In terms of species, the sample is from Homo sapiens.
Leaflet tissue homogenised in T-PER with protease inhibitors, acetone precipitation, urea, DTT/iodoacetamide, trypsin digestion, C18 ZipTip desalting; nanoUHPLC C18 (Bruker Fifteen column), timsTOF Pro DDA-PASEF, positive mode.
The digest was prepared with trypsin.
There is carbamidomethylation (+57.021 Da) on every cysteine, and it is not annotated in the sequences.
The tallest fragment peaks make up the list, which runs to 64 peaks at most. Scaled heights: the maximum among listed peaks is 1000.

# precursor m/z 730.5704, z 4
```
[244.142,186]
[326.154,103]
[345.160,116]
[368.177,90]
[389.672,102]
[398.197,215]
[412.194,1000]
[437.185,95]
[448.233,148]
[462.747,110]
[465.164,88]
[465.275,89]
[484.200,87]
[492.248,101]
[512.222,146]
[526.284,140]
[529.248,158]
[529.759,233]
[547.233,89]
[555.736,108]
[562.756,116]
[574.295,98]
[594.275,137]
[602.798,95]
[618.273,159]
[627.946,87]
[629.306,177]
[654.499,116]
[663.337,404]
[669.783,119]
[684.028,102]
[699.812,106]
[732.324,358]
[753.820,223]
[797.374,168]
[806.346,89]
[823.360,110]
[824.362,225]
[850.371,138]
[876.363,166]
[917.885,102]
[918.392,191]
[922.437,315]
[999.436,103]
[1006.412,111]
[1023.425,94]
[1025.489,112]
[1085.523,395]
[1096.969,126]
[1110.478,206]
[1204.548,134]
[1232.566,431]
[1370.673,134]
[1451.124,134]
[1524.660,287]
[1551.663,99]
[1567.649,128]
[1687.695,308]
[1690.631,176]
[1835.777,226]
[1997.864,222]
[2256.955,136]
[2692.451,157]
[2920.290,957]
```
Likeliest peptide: SRPANHCVYFYGDEISFSCHETSR, probability 0.99
Elemental formula: C125H179N37O41S2; Calculated monoisotopic mass: 2918.2501 Da; Precursor error: +0.8 ppm; Intensity explained: 51%; Organism: Homo sapiens; Order taken from the database: S1-R2, P3-N5, G12-D13, E14-I15, S18-C19, E21-R24
Ions assigned:
```
[244.142,186] b2
[326.154,103] n/a
[345.160,116] n/a
[368.177,90] n/a
[389.672,102] n/a
[398.197,215] n/a
[412.194,1000] b7^2
[437.185,95] n/a
[448.233,148] n/a
[462.747,110] n/a
[465.164,88] int. YGDE
[465.275,89] n/a
[484.200,87] n/a
[492.248,101] y4
[512.222,146] y8^2
[526.284,140] b5
[529.248,158] n/a
[529.759,233] n/a
[547.233,89] y9-17^2
[555.736,108] y9^2
[562.756,116] n/a
[574.295,98] n/a
[594.275,137] n/a
[602.798,95] n/a
[618.273,159] n/a
[627.946,87] n/a
[629.306,177] y5
[654.499,116] n/a
[663.337,404] b6
[669.783,119] n/a
[684.028,102] n/a
[699.812,106] n/a
[732.324,358] n/a
[753.820,223] y13-18^2
[797.374,168] n/a
[806.346,89] b7-17
[823.360,110] b7
[824.362,225] n/a
[850.371,138] n/a
[876.363,166] y7
[917.885,102] y15^2
[918.392,191] y15^2 M+1
[922.437,315] b8
[999.436,103] y16^2
[1006.412,111] y8-17
[1023.425,94] y8
[1025.489,112] n/a
[1085.523,395] b9
[1096.969,126] n/a
[1110.478,206] y9
[1204.548,134] n/a
[1232.566,431] b10
[1370.673,134] n/a
[1451.124,134] n/a
[1524.660,287] y13
[1551.663,99] n/a
[1567.649,128] b13
[1687.695,308] y14
[1690.631,176] n/a
[1835.777,226] n/a
[1997.864,222] y16
[2256.955,136] y18
[2692.451,157] n/a
[2920.290,957] n/a
```